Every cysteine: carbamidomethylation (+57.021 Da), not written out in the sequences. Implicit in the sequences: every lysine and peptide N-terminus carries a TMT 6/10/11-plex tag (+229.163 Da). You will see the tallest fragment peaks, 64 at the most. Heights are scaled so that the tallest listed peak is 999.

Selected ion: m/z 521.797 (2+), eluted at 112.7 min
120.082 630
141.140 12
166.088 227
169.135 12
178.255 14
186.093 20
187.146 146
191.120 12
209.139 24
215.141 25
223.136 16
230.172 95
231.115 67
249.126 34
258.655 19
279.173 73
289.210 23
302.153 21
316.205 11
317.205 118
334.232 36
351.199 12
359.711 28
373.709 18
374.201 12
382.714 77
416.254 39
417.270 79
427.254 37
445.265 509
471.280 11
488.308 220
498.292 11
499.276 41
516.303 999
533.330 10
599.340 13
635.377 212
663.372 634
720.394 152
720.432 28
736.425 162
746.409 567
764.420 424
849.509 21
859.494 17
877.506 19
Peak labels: 166.088: y1; 279.173: y2; 317.205: b1; 445.265: b2; 516.303: b3; 663.372: b4; 764.420: b5; 877.506: b6; 427.254: b2-H2O; 498.292: b3-H2O; 499.276: b3-NH3; 746.409: b5-H2O; 859.494: b6-H2O; 289.210: a1; 417.270: a2; 488.308: a3; 635.377: a4; 736.425: a5; 849.509: a6; 187.146: TL-CO internal; 215.141: TL internal; 231.115: FT-H2O internal; 249.126: FT internal; 120.082: imm(F); 230.172: intact tag
Putative IDs:
1) SQAFTLF, 99%
Mods: only the fixed ones
Molecular formula: C47[13C]4H76N9[15N]O13
Monoisotopic mass: 1041.5698 Da
Share of listed intensity explained: 90%
Bonds covered: 6 of 6
Protein match: Dinitrogenase iron-molybdenum cofactor biosynthesis protein (Dhaf_2758, B8FWH1)
Position in protein: 21-27
Taxon: Desulfitobacterium hafniense
Measured neutral mass: 1041.579 Da
Cleavage: one end was not made by the enzyme

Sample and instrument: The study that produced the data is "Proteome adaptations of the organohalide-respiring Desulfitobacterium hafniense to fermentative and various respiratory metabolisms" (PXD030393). Sample source (organism): Desulfitobacterium hafniense DCB-2. Recorded for this sample: strain: DCB-2; material: cells; extract: OFF-Gel peptide fraction; fraction: 07. The peptides result from digestion with trypsin. Instrument and fragmentation method: Orbitrap Fusion Lumos, HCD.